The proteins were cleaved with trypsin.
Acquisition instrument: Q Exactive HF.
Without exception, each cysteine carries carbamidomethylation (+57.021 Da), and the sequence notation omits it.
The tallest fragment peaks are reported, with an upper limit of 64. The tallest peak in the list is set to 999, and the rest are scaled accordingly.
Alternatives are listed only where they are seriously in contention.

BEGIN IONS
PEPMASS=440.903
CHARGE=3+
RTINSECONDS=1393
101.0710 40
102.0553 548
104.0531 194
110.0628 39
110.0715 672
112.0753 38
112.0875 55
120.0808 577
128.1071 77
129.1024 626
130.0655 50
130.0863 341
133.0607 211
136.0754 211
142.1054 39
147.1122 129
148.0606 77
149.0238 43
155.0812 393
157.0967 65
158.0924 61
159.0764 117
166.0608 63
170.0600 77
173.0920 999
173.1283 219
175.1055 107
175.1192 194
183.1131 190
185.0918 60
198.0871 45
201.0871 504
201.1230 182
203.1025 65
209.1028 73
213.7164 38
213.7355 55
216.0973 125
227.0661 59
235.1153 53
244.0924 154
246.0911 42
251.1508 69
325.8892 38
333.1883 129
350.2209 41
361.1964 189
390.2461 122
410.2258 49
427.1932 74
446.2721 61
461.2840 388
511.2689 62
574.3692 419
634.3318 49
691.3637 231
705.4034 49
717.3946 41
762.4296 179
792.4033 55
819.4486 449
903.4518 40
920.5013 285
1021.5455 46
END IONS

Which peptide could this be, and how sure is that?
1. AEVTTGGMLASRK [confident, 99%]

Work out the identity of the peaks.
* 102.0553 = imm E
* 104.0531 = imm M
* 112.0875 = imm R-17
* 129.1024 = y1-18
* 130.0863 = y1-17
* 147.1122 = y1
* 173.0920 = a2
* 198.0871 = internal-TGG-18
* 201.0871 = b2
* 216.0973 = internal-TGG
* 246.0911 = internal-GGM
* 390.2461 = y3
* 410.2258 = y8^2
* 461.2840 = y4
* 511.2689 = y10^2
* 574.3692 = y5
* 705.4034 = y6
* 762.4296 = y7
* 819.4486 = y8
* 920.5013 = y9
* 1021.5455 = y10

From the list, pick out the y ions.
y1, y3, y4, y5, y6, y7, y8, y9 and y10.

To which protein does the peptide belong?
Pyruvate kinase (HYPDE_36823, N0BF41, Hyphomicrobium denitrificans), residues 145 to 157.

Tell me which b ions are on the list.
b2.